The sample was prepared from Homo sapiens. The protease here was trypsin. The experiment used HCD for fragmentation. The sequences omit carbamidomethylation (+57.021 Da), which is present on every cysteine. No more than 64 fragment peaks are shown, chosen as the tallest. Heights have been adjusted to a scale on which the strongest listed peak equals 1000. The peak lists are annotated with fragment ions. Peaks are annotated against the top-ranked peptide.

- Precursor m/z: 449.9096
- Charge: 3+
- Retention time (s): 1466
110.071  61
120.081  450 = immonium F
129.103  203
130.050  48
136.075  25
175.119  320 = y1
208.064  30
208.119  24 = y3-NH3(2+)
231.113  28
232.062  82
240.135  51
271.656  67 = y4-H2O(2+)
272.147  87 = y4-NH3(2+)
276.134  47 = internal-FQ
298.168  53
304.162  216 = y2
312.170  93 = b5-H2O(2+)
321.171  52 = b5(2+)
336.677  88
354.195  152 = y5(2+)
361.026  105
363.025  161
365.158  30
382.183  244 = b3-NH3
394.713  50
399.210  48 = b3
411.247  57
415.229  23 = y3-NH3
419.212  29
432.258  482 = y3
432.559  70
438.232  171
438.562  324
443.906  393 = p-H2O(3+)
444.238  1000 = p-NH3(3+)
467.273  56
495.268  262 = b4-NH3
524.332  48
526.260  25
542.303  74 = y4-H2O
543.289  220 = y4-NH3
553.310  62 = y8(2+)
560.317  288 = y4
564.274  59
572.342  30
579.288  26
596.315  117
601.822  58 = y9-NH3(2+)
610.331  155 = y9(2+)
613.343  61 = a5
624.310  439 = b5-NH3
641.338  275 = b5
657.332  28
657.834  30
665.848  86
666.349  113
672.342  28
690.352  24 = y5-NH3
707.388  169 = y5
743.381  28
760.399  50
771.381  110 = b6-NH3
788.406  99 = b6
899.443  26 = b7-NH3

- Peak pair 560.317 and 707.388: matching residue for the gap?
  Between the peaks lies a gap of 147.071, matching phenylalanine (F), for which the residue mass is 147.068.

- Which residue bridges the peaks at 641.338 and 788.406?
  Subtraction gives 147.068, which matches the residue mass of phenylalanine (F) (147.068).

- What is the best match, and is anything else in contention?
  QNRLEFQKER (0.99)

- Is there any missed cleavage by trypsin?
  The count is 2, after R3 and K8.

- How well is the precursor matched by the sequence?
  Theory gives m/z 449.9091; the error is then +1.1 ppm.

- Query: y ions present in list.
  y1, y2, y3, y4, y5, y8 and y9.

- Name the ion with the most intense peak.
  The ion p-NH3(3+) accounts for m/z 444.238: the whole peptide after loss of ammonia.